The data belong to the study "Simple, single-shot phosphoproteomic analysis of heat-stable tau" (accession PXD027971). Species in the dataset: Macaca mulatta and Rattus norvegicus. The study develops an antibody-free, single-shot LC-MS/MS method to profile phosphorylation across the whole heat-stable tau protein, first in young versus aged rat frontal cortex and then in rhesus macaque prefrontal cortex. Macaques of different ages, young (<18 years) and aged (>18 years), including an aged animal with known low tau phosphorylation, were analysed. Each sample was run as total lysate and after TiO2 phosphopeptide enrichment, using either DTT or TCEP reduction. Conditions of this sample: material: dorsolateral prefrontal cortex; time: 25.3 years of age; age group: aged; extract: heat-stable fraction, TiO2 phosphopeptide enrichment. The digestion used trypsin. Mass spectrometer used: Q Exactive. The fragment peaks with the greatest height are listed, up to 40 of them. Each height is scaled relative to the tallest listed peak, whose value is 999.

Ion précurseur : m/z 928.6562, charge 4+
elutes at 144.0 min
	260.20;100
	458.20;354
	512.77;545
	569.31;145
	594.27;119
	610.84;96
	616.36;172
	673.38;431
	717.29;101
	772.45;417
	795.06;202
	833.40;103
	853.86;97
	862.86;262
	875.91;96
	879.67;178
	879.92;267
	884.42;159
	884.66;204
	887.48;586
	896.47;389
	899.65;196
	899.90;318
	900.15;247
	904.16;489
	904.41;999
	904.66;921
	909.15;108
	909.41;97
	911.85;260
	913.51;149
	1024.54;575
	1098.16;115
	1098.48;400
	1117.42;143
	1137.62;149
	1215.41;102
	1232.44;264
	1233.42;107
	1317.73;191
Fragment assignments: 260.20: y2 +IK; 616.36: y6; 673.38: y7 +G; 772.45: y8 +V; 887.48: y9 +D; 1024.54: y10 +H; 512.77: y10++; 1137.62: y11 +L; 569.31: y11++; 896.47: y17++; 458.20: b4; 717.29: b7 +AGM; 1117.42: b11-H3PO4; 1232.44: b12-H3PO4; 911.85: b17-H3PO4++; 904.16: parent-H3PO4++++; 904.41: parent-H3PO4++++ isotope; 904.66: parent-H3PO4++++ 2nd isotope
Putative IDs:
#1 RGEDAGMS[Phospho]SEDDGLPRS[Phospho]PPEMSLLHDVGPGTTIK	0.50
#2 RGEDAGMSS[Phospho]EDDGLPRS[Phospho]PPEMSLLHDVGPGTTIK	0.35
Measured neutral mass: 3710.596 Da